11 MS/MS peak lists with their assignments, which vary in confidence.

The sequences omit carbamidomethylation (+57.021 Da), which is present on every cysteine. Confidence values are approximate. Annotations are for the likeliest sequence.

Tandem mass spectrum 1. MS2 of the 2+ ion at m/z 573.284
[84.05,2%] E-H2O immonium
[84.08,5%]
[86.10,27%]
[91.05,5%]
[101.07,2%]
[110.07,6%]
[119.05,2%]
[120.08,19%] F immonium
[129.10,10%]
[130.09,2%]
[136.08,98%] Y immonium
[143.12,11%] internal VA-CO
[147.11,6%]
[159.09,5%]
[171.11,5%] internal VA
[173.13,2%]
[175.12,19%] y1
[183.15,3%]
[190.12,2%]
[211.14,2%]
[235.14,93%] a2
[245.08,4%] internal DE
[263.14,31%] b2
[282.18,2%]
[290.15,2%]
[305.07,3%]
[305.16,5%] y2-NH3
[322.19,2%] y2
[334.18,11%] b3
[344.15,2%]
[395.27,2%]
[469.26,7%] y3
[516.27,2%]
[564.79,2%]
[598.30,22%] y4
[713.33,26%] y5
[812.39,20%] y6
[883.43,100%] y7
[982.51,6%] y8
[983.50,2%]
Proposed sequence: YVAVDEFFR (99%)

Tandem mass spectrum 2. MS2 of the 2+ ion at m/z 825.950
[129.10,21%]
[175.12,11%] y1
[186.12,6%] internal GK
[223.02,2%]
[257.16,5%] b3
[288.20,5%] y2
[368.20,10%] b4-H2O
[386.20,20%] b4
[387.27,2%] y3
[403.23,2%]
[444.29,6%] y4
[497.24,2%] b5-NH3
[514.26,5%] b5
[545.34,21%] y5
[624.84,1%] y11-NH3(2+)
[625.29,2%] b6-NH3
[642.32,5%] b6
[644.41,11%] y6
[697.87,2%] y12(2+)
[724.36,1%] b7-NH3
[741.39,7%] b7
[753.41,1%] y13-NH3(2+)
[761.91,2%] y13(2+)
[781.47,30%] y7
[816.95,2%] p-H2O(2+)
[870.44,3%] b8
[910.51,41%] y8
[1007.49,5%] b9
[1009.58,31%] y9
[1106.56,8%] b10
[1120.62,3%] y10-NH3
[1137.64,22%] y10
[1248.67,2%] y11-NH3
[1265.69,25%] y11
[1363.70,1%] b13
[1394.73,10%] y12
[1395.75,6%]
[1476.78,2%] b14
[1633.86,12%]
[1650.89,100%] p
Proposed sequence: AGKEQQVEHVTGVLR (99%)

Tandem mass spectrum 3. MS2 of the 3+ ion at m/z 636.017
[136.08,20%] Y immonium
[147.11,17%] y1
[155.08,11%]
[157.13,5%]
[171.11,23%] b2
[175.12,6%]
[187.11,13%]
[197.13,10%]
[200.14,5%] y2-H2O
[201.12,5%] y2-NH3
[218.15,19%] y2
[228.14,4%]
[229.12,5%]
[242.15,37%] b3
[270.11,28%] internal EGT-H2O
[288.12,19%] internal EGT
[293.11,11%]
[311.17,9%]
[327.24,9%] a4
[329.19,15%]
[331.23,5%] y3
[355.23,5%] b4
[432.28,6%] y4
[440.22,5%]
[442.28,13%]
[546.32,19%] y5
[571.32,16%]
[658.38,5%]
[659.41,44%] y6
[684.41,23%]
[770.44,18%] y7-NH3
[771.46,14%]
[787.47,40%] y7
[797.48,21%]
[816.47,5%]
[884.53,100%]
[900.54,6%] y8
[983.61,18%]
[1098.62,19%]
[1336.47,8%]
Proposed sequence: IGAIYEGTSNIQLNTIAK (99%)

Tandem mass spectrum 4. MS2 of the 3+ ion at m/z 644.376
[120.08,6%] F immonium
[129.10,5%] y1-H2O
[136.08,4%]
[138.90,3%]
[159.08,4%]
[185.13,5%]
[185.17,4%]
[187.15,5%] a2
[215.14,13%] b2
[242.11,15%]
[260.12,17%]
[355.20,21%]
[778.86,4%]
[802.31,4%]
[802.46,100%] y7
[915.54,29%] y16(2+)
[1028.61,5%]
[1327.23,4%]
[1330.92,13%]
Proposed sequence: TLLFQKILGDLRNANSK (60%)

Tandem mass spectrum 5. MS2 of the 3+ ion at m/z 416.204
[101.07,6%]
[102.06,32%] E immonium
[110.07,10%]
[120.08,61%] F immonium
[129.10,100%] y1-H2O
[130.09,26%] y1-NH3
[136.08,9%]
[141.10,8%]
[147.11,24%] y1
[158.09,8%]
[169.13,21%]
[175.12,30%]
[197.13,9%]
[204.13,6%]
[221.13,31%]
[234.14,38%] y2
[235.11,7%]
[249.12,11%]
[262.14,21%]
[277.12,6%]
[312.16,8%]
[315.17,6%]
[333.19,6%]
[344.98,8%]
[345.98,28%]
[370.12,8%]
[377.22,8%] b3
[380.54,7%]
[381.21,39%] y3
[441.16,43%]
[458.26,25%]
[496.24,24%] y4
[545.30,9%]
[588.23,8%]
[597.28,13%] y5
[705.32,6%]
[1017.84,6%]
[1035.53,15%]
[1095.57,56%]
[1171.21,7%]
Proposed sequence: KTFEGSTDFSK (99%)

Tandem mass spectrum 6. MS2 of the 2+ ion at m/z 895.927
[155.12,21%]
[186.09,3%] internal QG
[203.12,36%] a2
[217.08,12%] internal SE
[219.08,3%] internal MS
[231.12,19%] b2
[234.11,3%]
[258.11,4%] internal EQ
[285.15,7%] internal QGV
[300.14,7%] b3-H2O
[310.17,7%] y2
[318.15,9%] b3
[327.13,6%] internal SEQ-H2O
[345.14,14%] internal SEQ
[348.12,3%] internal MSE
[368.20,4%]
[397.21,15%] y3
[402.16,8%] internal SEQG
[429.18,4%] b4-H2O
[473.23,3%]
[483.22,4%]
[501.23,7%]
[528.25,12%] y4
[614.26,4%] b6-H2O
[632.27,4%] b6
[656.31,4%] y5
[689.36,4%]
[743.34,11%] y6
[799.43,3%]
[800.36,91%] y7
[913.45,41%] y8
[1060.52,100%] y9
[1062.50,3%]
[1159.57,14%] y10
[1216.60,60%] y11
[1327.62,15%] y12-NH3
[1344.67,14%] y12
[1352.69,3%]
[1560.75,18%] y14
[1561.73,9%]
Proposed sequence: VMSEQGVFIGSQMSYK (99%)

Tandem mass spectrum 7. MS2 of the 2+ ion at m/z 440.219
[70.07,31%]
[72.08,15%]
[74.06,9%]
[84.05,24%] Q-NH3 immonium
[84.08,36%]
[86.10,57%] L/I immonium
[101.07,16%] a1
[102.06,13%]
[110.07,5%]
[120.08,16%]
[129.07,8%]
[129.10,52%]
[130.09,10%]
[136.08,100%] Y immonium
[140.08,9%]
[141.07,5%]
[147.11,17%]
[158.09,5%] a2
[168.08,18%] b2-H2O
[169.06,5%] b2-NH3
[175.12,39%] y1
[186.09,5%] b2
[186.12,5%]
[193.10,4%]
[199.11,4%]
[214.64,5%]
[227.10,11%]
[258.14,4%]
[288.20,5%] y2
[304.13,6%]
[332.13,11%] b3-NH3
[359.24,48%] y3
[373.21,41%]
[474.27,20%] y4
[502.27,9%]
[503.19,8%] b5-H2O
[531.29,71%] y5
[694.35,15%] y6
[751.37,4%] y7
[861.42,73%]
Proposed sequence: QGYGDAIR (99%)

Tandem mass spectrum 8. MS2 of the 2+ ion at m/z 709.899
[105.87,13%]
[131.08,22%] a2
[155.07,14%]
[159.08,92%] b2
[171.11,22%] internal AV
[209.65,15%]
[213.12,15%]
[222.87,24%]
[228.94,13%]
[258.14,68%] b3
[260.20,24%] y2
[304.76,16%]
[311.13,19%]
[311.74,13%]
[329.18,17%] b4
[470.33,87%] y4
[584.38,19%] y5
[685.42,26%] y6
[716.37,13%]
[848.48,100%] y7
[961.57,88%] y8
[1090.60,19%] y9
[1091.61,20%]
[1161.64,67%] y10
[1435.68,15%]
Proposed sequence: SAVAELYTNPIIK (99%)

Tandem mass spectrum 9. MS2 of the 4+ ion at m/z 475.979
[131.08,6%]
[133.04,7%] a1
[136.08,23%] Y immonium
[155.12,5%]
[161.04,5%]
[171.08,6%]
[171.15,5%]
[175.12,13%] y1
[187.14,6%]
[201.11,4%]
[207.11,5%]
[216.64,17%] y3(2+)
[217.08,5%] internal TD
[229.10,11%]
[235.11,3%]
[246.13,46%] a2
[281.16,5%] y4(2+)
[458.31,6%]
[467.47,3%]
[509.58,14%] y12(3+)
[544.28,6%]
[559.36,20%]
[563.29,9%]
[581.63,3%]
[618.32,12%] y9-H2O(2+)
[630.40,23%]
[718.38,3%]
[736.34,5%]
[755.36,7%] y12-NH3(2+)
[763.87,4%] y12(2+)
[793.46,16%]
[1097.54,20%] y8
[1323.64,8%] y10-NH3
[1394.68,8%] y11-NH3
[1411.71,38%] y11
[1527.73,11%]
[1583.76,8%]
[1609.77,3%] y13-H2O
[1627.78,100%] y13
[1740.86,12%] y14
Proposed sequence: CLTDASRPYFEETRR (99%)

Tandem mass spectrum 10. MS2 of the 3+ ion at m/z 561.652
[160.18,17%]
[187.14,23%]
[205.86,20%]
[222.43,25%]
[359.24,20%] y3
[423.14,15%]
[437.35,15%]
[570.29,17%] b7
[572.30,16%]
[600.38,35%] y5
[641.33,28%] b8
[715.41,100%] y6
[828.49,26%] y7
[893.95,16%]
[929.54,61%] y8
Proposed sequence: LAAAGGEAITLDQLALR (90%)

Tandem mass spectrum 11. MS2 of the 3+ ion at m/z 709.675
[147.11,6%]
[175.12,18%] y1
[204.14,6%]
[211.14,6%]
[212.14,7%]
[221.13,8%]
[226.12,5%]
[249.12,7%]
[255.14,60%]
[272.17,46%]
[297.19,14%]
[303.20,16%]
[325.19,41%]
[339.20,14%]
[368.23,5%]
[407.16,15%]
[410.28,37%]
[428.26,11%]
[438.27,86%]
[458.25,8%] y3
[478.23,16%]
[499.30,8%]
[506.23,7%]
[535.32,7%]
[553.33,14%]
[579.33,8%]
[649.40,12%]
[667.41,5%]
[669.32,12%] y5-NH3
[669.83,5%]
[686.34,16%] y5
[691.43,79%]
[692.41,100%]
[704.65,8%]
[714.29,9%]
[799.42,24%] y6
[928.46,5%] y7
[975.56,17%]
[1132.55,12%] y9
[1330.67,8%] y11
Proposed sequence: GQTDNPIAPTGFELNNPWR (90%)

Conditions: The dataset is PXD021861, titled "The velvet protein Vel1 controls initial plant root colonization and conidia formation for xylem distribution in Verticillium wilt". Taxon: Verticillium dahliae JR2. Protease for the digest: trypsin. Instrument used: Q Exactive HF. The peak lists were processed by MaxQuant, which moves fragments of known charge to their 1+ m/z.